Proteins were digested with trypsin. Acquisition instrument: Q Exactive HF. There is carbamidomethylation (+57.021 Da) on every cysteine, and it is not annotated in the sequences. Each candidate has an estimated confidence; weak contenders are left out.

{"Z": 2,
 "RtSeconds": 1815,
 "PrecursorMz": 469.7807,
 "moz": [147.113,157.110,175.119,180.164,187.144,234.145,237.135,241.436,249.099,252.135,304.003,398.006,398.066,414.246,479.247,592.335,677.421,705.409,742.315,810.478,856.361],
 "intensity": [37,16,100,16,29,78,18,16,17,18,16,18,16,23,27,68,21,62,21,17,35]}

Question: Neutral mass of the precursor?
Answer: From (m/z − 1.00728) × 2 we get 937.547 Da.

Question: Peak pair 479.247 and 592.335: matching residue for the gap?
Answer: A residue mass of 113.084, that of leucine or isoleucine (L/I), matches the observed gap of 113.088.

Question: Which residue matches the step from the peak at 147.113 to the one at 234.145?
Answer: That is a gap of 87.032, so it matches serine (S) (residue mass 87.032).

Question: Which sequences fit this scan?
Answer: RHNALLSK 0.98

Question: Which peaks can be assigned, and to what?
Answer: [(147.113, "y_1"), (234.145, "y_2"), (479.247, "b_4"), (592.335, "b_5"), (705.409, "b_6"), (677.421, "a_6")]